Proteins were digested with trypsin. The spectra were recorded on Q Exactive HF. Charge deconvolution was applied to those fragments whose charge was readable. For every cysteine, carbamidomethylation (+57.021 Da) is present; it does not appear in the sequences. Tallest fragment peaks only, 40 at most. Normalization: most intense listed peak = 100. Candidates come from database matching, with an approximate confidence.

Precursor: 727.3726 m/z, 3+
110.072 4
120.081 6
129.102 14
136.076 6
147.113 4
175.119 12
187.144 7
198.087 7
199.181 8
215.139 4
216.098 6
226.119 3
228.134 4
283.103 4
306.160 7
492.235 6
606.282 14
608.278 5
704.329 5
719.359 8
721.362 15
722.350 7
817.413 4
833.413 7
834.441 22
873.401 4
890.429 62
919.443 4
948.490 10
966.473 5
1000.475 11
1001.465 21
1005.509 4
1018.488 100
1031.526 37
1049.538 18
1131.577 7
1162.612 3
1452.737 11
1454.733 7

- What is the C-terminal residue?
  R, that is, arginine.

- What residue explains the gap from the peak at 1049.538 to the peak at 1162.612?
  Observed 113.074, residue mass 113.084, matched to leucine or isoleucine (L/I).

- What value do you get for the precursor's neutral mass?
  With 1.00728 as the proton mass, (m/z − 1.00728) × 3 = 2179.096 Da.

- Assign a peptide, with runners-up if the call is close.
  LLGHNGEINTIQGNLNWMR
ID confidence: 0.99

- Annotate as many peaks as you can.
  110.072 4 imm H
120.081 6 ?
129.102 14 ?
136.076 6 ?
147.113 4 ?
175.119 12 y1
187.144 7 int TI-CO
198.087 7 int NT-H2O
199.181 8 a2
215.139 4 int TI
216.098 6 int NT
226.119 3 ?
228.134 4 int IN
283.103 4 ?
306.160 7 y2
492.235 6 y3
606.282 14 y4
608.278 5 ?
704.329 5 b7-NH3
719.359 8 y5
721.362 15 b7
722.350 7 ?
817.413 4 b8-NH3
833.413 7 y6
834.441 22 b8
873.401 4 y7-NH3
890.429 62 y7
919.443 4 ?
948.490 10 b9
966.473 5 ?
1000.475 11 ?
1001.465 21 y8-NH3
1005.509 4 ?
1018.488 100 y8
1031.526 37 b10-H2O
1049.538 18 b10
1131.577 7 y9
1162.612 3 b11
1452.737 11 ?
1454.733 7 ?

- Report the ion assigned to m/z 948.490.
  Assignment for m/z 948.490: b9, i.e. the first 9 residues (LLGHNGEIN), charge 1+.

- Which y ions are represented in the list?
  y1, y2, y3, y4, y5, y6, y7, y8 and y9.

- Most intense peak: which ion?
  At m/z 1018.488 the ion is y8, which denotes the last 8 residues (QGNLNWMR), charge 1+.